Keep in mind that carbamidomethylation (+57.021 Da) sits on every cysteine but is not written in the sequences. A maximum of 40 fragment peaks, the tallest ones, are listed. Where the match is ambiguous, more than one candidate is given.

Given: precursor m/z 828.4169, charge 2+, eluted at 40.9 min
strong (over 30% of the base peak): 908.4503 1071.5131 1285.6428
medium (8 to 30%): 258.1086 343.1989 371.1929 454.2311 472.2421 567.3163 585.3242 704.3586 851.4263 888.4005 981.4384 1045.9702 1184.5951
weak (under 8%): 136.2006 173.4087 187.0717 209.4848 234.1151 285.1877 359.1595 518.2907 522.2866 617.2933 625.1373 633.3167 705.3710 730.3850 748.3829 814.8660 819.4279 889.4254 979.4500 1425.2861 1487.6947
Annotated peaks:
y4+ 518.2907
y5+ +D 633.3167
y6+ +A 704.3586
y7+ +F 851.4263
y8+ +G 908.4503
y9+ +Y 1071.5131
y10+ +L 1184.5951
y11+ +T 1285.6428
b2+ +AD 187.0717
b3+ +A 258.1086
b4+ +I 371.1929
b5+ +T 472.2421
b6+ +L 585.3242
b7+ +Y 748.3829
b5-H2O+ 454.2311
b6-H2O+ 567.3163
a4+ 343.1989
Call: ADAITLYGFADTLER
Confidence in the match: 0.99
Not ruled out: none in contention
Formula: C74H114N18O25
Monoisotopic mass: 1654.8203 Da
Precursor error: -0.6 ppm
Matched intensity: 76%
From protein: Holliday junction branch migration complex subunit RuvA (ruvA, A0A0D8FYU9)
Location: 54-68
Taxon: Ferrimicrobium acidiphilum
Measured neutral mass: 1654.819 Da
Residues the ladder does not order: A1-D2, T12-R15

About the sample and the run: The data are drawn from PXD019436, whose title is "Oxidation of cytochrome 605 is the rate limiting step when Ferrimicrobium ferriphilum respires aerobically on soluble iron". Sample source (organism): Ferrimicrobium acidiphilum DSM 19497. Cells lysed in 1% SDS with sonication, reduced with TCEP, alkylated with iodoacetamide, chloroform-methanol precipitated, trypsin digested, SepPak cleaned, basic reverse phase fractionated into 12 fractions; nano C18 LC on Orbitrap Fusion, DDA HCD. Conditions of this sample: strain: DSM 19497; material: cells. Protease used: trypsin. These are HCD spectra acquired on Orbitrap Fusion.